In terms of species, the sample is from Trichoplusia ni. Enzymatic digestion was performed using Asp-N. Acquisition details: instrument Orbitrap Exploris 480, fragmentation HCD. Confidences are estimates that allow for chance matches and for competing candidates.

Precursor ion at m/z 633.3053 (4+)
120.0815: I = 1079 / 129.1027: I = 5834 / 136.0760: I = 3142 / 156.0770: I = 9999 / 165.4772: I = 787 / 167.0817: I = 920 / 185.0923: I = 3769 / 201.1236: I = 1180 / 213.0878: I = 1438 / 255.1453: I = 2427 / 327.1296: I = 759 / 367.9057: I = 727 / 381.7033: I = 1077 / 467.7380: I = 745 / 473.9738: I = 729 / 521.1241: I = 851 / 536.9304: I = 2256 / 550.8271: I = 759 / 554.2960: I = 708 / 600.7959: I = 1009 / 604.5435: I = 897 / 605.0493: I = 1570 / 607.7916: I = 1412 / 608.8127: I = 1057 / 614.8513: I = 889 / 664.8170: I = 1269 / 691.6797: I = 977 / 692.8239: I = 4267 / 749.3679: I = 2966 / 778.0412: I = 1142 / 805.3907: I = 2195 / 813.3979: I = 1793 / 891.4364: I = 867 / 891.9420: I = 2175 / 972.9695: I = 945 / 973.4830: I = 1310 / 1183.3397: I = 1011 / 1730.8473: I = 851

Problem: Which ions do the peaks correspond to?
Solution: y1+ +H = 156.0770, y2+ +V = 255.1453, y11++ = 692.8239, y12++ +L = 749.3679, y13++ +Q = 813.3979, y15++ +GV = 891.4364, y16++ +Y = 972.9695, y17+++ +K = 691.6797, y20++++ +PNM = 604.5435, b2+ +DP = 213.0878, b3+ +N = 327.1296, a2+ = 185.0923, imm F = 120.0815, imm Y = 136.0760

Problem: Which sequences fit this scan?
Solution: DPNMKYGVQLGNPREFYHEVH
Probability correct: 99%